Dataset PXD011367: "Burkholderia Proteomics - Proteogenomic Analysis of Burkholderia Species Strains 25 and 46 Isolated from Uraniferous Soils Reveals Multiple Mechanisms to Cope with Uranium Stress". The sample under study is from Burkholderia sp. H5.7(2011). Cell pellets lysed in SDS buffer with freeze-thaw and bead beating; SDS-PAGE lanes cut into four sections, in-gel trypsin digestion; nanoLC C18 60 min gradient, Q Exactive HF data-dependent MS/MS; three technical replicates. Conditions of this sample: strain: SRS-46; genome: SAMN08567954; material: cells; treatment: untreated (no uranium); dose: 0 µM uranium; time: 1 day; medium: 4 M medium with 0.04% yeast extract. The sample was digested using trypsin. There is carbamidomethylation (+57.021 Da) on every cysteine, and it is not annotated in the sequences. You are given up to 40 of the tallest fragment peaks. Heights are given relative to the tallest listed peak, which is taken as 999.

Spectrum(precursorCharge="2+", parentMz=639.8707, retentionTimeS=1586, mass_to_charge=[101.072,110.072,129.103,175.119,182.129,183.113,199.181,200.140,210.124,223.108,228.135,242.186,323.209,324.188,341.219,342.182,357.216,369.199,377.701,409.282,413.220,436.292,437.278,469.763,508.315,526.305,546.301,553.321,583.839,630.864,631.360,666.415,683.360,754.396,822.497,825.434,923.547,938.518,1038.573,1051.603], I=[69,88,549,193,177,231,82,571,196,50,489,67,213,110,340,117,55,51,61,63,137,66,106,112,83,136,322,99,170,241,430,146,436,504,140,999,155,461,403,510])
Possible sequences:
1) QVLIAAHGNSLR 0.99
PTMs: none
Molecular formula: C55H95N19O16
Calculated mass: 1277.7204 Da
Intensity explained: 74%
Neutral mass: 1277.727 Da
Order not fixed by the main ion series: Q1-V2, G8-L11
Explained peaks: y1 at 175.119 | y5 at 546.301 | y6 at 683.360 | y6++ at 342.182 | y7 at 754.396 | y7++ at 377.701 | y8 at 825.434 | y8++ at 413.220 | y9 at 938.518 | y9++ at 469.763 | y10 at 1051.603 | y10++ at 526.305 | b2 at 228.135 | b3 at 341.219 | b2-H2O at 210.124 | b3-H2O at 323.209 | b3-NH3 at 324.188 | b4-H2O at 436.292 | b4-NH3 at 437.278 | b5-NH3 at 508.315 | a1 at 101.072 | a2 at 200.140 | precursor-H2O++ at 630.864 | precursor-NH3++ at 631.360 | imm H at 110.072
Probable second peptide in the scan: IKDTGVIALGHR [z=2] - b2 at 242.186 | b3 at 357.216 | y3 at 369.199 | y5 at 553.321 | y8 at 822.497 | y9 at 923.547 | y10 at 1038.573